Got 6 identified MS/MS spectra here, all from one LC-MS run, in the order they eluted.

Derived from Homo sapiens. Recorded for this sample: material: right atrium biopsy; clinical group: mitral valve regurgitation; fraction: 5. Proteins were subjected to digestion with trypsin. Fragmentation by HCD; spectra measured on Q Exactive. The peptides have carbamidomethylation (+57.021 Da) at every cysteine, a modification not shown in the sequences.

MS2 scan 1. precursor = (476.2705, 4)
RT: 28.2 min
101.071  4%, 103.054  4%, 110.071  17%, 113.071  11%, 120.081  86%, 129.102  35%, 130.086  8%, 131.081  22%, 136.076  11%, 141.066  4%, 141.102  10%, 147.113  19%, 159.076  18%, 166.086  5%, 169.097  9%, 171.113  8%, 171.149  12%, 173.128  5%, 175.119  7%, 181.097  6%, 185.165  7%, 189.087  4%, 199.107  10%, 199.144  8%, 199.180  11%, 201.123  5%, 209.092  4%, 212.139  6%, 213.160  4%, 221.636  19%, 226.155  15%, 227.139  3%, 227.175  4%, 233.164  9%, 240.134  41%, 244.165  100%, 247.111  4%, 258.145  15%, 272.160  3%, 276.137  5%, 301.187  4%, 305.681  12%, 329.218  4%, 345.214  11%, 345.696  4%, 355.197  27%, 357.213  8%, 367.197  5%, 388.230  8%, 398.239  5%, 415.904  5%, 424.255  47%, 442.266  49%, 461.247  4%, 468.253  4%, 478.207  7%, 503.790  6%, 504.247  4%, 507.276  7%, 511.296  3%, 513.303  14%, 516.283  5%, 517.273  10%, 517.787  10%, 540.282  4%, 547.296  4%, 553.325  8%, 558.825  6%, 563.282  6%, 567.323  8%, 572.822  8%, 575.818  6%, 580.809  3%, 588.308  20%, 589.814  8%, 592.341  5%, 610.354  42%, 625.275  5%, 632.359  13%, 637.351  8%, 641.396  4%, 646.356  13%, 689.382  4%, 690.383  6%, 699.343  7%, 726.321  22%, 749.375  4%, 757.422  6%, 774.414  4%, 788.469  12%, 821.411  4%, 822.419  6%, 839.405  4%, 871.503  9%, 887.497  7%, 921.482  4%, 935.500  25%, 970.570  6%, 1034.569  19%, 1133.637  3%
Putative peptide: GTVVM[Oxidation]KDGKVIFPAPTPK selected as M+1 - 99%
Modified residues: oxidation on M5 | Formula: C87H145N21O24S | Monoisotopic mass: 1900.0492 Da | Protein's organism: Homo sapiens | Observed mass: 1901.053 Da (M+1 peak)
Interpreted peaks: imm(F) = 120.081, y1-H2O = 129.102, y1-NH3 = 130.086, a2 = 131.081, b2-H2O = 141.066, internal-PA-CO = 141.102, y1 = 147.113, b2 = 159.076, internal-PA = 169.097, internal-PT-CO = 171.113, internal-VV-CO = 171.149, internal-TV-CO = 173.128, internal-PT-H2O = 181.097, internal-VI-CO = 185.165, internal-PT = 199.107, internal-VV = 199.144, internal-TV = 201.123, internal-VI = 213.160, y4²⁺ = 221.636, y2-H2O = 226.155, y2-NH3 = 227.139, b3-H2O = 240.134, y2 = 244.165, internal-VM[Oxidation] = 247.111, b3 = 258.145, internal-M[Oxidation]K = 276.137, y6²⁺ = 305.681, a4 = 329.218, y3 = 345.214, b4 = 357.213, internal-PAPT = 367.197, y4-H2O = 424.255, y4 = 442.266, b5 = 504.247, b10-H2O²⁺ = 507.276, y5 = 513.303, b10²⁺ = 516.283, b11²⁺ = 572.822, y6-H2O = 592.341, y6 = 610.354, b12-H2O²⁺ = 637.351, b12²⁺ = 646.356, y7 = 757.422

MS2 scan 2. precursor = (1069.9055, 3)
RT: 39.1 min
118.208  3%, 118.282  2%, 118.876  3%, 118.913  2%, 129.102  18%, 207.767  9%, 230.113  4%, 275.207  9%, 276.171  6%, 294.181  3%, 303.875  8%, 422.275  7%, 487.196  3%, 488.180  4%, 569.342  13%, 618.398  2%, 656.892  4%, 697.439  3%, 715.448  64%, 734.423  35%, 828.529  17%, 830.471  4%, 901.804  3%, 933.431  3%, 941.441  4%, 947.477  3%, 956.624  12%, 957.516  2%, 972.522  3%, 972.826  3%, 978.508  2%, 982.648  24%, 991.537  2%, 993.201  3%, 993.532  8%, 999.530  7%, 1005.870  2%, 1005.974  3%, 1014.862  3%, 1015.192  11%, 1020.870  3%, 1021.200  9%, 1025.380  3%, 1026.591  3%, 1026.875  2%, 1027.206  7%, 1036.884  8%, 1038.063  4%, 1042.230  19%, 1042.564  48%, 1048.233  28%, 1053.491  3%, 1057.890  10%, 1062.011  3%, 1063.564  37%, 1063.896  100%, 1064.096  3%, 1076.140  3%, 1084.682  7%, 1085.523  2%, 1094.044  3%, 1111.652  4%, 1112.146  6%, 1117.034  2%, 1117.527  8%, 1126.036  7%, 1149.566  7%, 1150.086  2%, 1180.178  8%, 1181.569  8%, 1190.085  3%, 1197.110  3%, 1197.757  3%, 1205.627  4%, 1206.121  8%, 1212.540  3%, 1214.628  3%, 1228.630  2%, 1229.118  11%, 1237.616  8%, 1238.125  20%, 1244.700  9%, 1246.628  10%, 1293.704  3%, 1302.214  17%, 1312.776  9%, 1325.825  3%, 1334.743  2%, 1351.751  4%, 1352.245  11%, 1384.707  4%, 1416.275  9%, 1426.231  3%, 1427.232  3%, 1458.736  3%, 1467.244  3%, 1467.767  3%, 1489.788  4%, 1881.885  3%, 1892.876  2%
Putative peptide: QTM[Oxidation]QVDEHARPQTTLEQLQKLPPVFKK selected as M+1 - 99%
Modified residues: oxidation on M3 | Formula: C141H232N40O43S | Monoisotopic mass: 3205.6918 Da | Protein's organism: Homo sapiens | Observed mass: 3206.695 Da (M+1 peak)
Interpreted peaks: y1-H2O = 129.102, b2 = 230.113, y2 = 275.207, internal-FK = 276.171, internal-PPV = 294.181, y3 = 422.275, b4-H2O = 487.196, b4-NH3 = 488.180, internal-PPVFK = 569.342, y5 = 618.398, y6 = 715.448, y7 = 828.529, b16²⁺ = 941.441, y8 = 956.624, y25³⁺ = 993.201, y25³⁺ 13C = 993.532, y26³⁺ = 1026.875, y26³⁺ 13C = 1027.206, precursor-CH4SO³⁺ = 1048.233, b18-NH3²⁺ = 1053.491, b18²⁺ = 1062.011, precursor-H2O³⁺ = 1063.564, precursor-NH3³⁺ = 1063.896, y18²⁺ = 1076.140, y9 = 1084.682, y19²⁺ = 1111.652, y19²⁺ 13C = 1112.146, b19-H2O²⁺ = 1117.034, b19-NH3²⁺ = 1117.527, b19²⁺ = 1126.036, y20²⁺ = 1180.178, b20-NH3²⁺ = 1181.569, b20²⁺ = 1190.085, y10 = 1197.757, b10 = 1212.540, b21-H2O²⁺ = 1237.616, b21-NH3²⁺ = 1238.125, y21²⁺ = 1244.700, b21²⁺ = 1246.628, y22-NH3²⁺ = 1293.704, y22²⁺ = 1302.214, y11 = 1325.825, y23²⁺ = 1351.751, y23²⁺ 13C = 1352.245, b24-NH3²⁺ = 1384.707, b16 = 1881.885

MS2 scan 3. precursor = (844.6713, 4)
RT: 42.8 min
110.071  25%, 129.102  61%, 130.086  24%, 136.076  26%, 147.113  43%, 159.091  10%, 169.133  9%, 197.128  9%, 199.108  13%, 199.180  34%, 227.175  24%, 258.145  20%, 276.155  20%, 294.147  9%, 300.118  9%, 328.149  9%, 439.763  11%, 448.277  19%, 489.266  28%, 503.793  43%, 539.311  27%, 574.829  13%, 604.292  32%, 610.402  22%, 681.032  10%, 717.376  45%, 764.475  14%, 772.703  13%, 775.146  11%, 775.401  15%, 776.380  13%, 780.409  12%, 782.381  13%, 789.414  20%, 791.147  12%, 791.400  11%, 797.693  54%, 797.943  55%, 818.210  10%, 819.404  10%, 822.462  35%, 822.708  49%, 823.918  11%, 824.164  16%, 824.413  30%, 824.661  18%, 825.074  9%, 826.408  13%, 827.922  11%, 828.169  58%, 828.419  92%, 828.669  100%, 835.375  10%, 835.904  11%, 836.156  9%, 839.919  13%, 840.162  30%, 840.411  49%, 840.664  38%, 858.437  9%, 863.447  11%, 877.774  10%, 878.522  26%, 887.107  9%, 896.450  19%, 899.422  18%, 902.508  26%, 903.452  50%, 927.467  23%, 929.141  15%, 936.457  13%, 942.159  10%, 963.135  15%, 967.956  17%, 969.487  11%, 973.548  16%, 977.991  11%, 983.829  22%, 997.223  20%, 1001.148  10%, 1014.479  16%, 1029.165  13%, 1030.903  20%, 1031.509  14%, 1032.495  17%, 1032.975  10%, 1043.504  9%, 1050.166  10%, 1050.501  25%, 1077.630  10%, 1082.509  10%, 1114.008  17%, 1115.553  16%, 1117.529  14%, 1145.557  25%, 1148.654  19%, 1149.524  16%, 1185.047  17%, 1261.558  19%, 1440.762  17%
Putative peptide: ILLRNPGNQAAYEHFETM[Oxidation]KNQWIDNVEK selected as M+1 - 99%
Modified residues: oxidation on M18 | Formula: C149H228N42O46S | Monoisotopic mass: 3373.6514 Da | Protein's organism: Homo sapiens | Observed mass: 3374.656 Da (M+1 peak)
Interpreted peaks: imm(H) = 110.071, y1-H2O = 129.102, y1-NH3 = 130.086, imm(Y) = 136.076, y1 = 147.113, imm(W) = 159.091, a2 = 199.180, b2 = 227.175, y2-H2O = 258.145, y2 = 276.155, b8²⁺ = 439.763, y4 = 489.266, b9²⁺ = 503.793, b10²⁺ = 539.311, b11²⁺ = 574.829, y5 = 604.292, b5 = 610.402, y6 = 717.376, b7 = 764.475, b14-H2O²⁺ = 780.409, b14²⁺ = 789.414, precursor-CH4SO⁴⁺ = 828.419, precursor-CH4SO⁴⁺ 13C = 828.669, precursor-H2O⁴⁺ = 839.919, precursor-NH3⁴⁺ = 840.162, precursor-NH3⁴⁺ 13C = 840.411, precursor-NH3⁴⁺ 13C2 = 840.664, b8 = 878.522, y14²⁺ = 899.422, y7 = 903.452, b16²⁺ = 927.467, y15²⁺ = 967.956, b17²⁺ = 977.991, y8-NH3 = 1014.479, y8 = 1031.509, y26³⁺ = 1050.166, y26³⁺ 13C = 1050.501, y17²⁺ = 1114.008, b19²⁺ = 1115.553, y18-CH4SO²⁺ = 1117.529, y9 = 1145.557, b11 = 1148.654, y18²⁺ = 1149.524, y19²⁺ = 1185.047, b13 = 1440.762

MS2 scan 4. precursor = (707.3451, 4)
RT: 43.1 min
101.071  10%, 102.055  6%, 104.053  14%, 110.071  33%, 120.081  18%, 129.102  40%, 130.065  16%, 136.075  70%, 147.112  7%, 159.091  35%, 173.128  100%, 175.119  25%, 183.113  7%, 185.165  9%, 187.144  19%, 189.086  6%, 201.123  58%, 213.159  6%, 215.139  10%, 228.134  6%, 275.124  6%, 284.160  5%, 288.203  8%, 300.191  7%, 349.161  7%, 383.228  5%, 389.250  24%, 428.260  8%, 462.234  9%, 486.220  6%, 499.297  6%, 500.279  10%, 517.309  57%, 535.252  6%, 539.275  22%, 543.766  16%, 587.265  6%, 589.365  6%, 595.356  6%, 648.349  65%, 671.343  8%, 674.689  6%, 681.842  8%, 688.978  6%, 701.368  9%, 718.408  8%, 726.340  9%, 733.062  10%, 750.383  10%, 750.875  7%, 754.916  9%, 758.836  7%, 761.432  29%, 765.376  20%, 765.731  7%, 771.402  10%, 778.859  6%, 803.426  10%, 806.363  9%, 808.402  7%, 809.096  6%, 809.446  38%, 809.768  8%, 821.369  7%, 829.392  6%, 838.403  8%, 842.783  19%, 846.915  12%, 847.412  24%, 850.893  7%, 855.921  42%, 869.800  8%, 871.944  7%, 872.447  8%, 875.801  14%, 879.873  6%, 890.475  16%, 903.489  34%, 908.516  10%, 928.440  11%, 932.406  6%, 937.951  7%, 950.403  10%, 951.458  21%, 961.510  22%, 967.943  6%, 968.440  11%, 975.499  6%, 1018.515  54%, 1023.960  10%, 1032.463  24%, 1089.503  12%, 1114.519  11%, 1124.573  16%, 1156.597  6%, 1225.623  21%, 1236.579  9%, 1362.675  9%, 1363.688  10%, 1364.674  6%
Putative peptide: KKETYDWYPNHHTYAELMQTLR selected as M+2 - 99%
Modified residues: none | Formula: C128H186N34O37S | Monoisotopic mass: 2823.3439 Da | Protein's organism: Homo sapiens | Observed mass: 2825.351 Da (M+2 peak)
Interpreted peaks: imm(Q) = 101.071, imm(E) = 102.055, imm(M) = 104.053, imm(H) = 110.071, b2²⁺ = 129.102, imm(Y) = 136.075, imm(W) = 159.091, y1 = 175.119, internal-TL-CO = 187.144, internal-TL = 215.139, internal-HH = 275.124, y2 = 288.203, internal-PNH = 349.161, y3 = 389.250, internal-PNHH = 486.220, y4-H2O = 499.297, y4-NH3 = 500.279, y4 = 517.309, internal-PNHHT = 587.265, y5 = 648.349, y11²⁺ = 681.842, b17³⁺ = 726.340, y6 = 761.432, b6 = 765.376, y14-H2O²⁺ = 846.915, y14-NH3²⁺ = 847.412, b13²⁺ = 850.893, y14²⁺ = 855.921, y7 = 890.475, y15-H2O²⁺ = 928.440, b7 = 951.458, y8 = 961.510, b15²⁺ = 967.943, b15²⁺ 13C = 968.440, b16-NH3²⁺ = 1023.960, b16²⁺ = 1032.463, b8 = 1114.519, y9 = 1124.573, y10 = 1225.623, y11 = 1362.675, y11 13C = 1363.688

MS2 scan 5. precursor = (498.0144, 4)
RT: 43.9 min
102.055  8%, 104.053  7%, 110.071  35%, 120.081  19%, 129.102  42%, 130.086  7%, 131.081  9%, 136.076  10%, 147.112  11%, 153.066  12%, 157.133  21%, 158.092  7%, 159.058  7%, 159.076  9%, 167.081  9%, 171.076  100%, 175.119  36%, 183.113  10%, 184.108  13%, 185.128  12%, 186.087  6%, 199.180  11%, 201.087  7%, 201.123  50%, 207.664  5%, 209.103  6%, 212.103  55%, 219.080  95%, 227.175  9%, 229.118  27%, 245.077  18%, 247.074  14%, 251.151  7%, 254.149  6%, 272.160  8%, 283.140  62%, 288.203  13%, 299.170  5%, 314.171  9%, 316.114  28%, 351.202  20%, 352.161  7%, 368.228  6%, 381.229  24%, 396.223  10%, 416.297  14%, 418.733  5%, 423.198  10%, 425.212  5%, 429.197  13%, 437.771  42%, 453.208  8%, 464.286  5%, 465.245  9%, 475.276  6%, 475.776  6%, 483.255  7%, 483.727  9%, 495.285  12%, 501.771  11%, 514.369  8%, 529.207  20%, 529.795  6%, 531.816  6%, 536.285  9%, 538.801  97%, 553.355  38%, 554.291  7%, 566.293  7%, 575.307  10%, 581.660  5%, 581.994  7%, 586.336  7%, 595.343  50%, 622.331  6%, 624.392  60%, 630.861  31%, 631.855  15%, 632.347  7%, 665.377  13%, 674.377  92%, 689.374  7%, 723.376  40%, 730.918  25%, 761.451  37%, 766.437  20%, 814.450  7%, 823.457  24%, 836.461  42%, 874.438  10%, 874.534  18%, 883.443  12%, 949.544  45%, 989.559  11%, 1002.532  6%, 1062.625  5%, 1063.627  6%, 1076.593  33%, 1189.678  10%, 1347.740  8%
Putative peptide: DMPNALSALSDLHAHKLR - 99%
Modified residues: none | Formula: C85H141N27O26S | Monoisotopic mass: 1988.0262 Da | Protein's organism: Homo sapiens | Observed mass: 1988.028 Da
Interpreted peaks: imm(M) = 104.053, imm(H) = 110.071, internal-SA-CO = 131.081, internal-AL-CO = 157.133, y1-NH3 = 158.092, internal-SA = 159.076, y1 = 175.119, internal-LS-H2O = 183.113, internal-PN-CO = 184.108, internal-AL = 185.128, internal-NA = 186.087, internal-LS = 201.123, internal-HA = 209.103, internal-PN = 212.103, a2 = 219.080, internal-DL = 229.118, b2 = 247.074, internal-LH = 251.151, internal-ALS-H2O = 254.149, internal-ALS = 272.160, internal-PNA = 283.140, y2 = 288.203, internal-NAL = 299.170, y6²⁺ = 381.229, internal-PNAL = 396.223, y3 = 416.297, y7²⁺ = 437.771, internal-SDLH = 453.208, internal-PNALS = 483.255, y8²⁺ = 495.285, b5 = 529.207, y9-H2O²⁺ = 529.795, y9²⁺ = 538.801, y4 = 553.355, internal-PNALSA = 554.291, y16³⁺ = 581.660, y16³⁺ 13C = 581.994, y10-H2O²⁺ = 586.336, y10²⁺ = 595.343, y5 = 624.392, y11²⁺ = 630.861, y12-H2O²⁺ = 665.377, y12²⁺ = 674.377, y13²⁺ = 730.918, y6 = 761.451, y14²⁺ = 766.437, y15-H2O²⁺ = 814.450, y15²⁺ = 823.457, y7 = 874.534, y8 = 989.559, y9 = 1076.593, y10 = 1189.678, y12 = 1347.740

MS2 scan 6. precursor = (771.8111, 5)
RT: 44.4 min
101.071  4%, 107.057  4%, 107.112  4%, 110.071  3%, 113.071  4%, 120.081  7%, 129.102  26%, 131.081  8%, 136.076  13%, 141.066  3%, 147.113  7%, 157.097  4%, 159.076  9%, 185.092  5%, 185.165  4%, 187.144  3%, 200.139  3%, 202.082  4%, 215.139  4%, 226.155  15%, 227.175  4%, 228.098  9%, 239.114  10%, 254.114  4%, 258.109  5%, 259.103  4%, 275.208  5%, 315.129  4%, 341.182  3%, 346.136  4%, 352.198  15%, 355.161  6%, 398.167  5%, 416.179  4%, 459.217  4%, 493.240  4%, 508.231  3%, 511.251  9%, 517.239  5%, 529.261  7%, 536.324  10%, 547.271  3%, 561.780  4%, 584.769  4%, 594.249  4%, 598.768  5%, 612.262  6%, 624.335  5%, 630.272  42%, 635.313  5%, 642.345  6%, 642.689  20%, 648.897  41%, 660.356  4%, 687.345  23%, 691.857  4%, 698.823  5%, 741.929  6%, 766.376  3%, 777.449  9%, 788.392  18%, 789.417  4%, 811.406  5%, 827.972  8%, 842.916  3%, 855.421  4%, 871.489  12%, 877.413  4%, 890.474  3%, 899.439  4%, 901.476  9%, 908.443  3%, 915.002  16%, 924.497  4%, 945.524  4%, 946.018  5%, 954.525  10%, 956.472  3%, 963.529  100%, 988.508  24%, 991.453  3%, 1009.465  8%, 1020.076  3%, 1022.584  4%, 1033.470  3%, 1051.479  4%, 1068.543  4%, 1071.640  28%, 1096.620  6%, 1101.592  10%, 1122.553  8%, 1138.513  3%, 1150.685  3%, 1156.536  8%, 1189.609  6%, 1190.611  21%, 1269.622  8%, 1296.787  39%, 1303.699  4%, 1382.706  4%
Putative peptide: GTSSTLLFPHSTQLSGSNLPSSTAADPKPGLTSEVLKK selected as M+1 - 90%
Modified residues: none | Formula: C168H277N45O58 | Monoisotopic mass: 3853.0109 Da | Protein's organism: Homo sapiens | Observed mass: 3854.019 Da (M+1 peak)
Interpreted peaks: imm(Q) = 101.071, imm(H) = 110.071, imm(F) = 120.081, y1-H2O = 129.102, a2 = 131.081, b2-H2O = 141.066, y1 = 147.113, internal-PS-CO = 157.097, b2 = 159.076, internal-PS = 185.092, internal-TL-CO = 187.144, internal-SN = 202.082, internal-TL = 215.139, internal-PK = 226.155, internal-LL = 227.175, b3-H2O = 228.098, internal-AAD = 258.109, internal-GSN = 259.103, y2 = 275.208, b4-H2O = 315.129, internal-DPK = 341.182, internal-SGSN = 346.136, internal-AADP = 355.161, b5-H2O = 416.179, b6-H2O = 529.261, y10²⁺ = 536.324, b6 = 547.271, b7-H2O = 642.345, y19³⁺ = 642.689, y12²⁺ = 648.897, b7 = 660.356, y14²⁺ = 741.929, y15²⁺ = 777.449, b8-H2O = 789.417, y16²⁺ = 827.972, b17-NH3²⁺ = 842.916, y17²⁺ = 871.489, b18-H2O²⁺ = 899.439, b18²⁺ = 908.443, y18²⁺ = 915.002, y19-H2O²⁺ = 954.525, b19-NH3²⁺ = 956.472, y19²⁺ = 963.529, y20²⁺ = 1020.076, y10 = 1071.640, y12 = 1296.787